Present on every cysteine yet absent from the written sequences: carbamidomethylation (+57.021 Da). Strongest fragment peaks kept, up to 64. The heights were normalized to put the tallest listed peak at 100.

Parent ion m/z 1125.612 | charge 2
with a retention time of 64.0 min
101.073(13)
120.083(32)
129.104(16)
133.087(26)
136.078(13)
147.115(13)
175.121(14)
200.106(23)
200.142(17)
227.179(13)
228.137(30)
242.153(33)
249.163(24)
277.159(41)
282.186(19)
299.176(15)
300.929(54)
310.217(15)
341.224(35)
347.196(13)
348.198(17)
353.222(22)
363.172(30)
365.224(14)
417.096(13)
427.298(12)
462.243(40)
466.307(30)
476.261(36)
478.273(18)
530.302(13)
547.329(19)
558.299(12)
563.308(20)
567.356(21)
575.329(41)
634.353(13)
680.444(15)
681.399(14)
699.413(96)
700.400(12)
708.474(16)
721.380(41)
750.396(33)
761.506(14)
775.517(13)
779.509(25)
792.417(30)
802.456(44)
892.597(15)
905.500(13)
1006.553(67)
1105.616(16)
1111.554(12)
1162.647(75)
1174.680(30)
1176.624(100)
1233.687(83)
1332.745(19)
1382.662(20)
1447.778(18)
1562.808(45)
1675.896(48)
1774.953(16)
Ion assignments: 101.073 = immonium Q; 129.104 = y1-H2O; 136.078 = immonium Y; 147.115 = y1; 228.137 = internal-VAG; 249.163 = a2; 277.159 = b2; 299.176 = internal-AQV; 341.224 = internal-QVI; 348.198 = b3; 363.172 = internal-YAQ; 462.243 = internal-YAQV; 476.261 = b4; 547.329 = a5; 558.299 = b5-NH3; 563.308 = y5; 575.329 = b5; 634.353 = y6; 721.380 = y7; 792.417 = y8; 905.500 = y9; 1006.553 = y10; 1105.616 = y11; 1162.647 = y12; 1233.687 = y13; 1332.745 = y14; 1447.778 = y15; 1562.808 = y16; 1675.896 = y17; 1774.953 = b18
Possible peptides:
- IYAQVIDDVAGVTLASASTLDK: 99%
Modified residues: none; Calculated mass: 2249.1791 Da

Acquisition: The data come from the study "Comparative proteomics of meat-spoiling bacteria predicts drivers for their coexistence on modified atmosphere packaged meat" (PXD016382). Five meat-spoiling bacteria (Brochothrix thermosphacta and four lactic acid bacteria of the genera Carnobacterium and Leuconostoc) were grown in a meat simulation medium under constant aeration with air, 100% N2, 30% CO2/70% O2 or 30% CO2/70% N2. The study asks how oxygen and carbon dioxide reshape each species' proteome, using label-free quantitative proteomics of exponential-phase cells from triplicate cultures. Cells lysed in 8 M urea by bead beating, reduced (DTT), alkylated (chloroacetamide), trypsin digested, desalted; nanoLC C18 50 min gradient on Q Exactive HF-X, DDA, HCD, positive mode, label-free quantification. Recorded for this sample: material: bacterial cells; medium: meat simulation medium; time: exponential growth phase. Cleavage enzyme: trypsin. Fragment spectra were generated by HCD and measured on Q Exactive HF-X.